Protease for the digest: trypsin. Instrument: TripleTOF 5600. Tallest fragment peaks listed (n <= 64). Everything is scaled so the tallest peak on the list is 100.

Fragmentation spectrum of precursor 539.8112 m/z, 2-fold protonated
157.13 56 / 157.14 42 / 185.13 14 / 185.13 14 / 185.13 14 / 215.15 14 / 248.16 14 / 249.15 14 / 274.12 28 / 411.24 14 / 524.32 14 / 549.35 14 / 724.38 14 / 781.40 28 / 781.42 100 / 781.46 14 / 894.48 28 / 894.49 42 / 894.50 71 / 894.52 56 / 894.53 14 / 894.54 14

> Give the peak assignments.
157.13 [a2+] | 185.13 [b2+] | 248.16 [y2+] | 781.40 [y6+] | 894.49 [y7+]

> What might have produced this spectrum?
ALLEQYLTK, 99%

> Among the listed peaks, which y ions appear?
y2, y6 and y7.

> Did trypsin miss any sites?
Missed cleavages: none.

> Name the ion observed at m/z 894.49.
m/z 894.49 is identified as y7+, representing the last 7 residues (LEQYLTK), charge 1+.